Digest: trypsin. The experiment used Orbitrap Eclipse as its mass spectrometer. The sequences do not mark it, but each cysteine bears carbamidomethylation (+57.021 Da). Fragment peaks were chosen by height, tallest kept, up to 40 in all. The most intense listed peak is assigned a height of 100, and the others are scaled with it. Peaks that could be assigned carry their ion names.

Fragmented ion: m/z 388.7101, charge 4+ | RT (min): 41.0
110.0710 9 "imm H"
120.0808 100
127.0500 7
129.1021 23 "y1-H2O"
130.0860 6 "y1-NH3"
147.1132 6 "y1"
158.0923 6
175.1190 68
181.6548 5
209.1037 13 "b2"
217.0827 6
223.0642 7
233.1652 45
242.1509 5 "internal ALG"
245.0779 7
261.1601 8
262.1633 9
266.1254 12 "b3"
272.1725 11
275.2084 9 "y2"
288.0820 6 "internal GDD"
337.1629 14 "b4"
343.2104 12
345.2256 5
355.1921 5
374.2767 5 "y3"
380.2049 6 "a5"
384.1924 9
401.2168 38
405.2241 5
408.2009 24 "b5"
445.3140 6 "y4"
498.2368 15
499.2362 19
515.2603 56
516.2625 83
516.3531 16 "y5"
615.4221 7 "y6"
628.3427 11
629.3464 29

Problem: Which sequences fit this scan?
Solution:
- AHGAALGDDEVAAVKK (99%)

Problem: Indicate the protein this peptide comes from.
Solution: Transketolase (tkt, P9WG25), residues 282 to 297.

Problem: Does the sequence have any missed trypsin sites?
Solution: Uncut after K15; total 1.

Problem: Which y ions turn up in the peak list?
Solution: y1, y2, y3, y4, y5 and y6.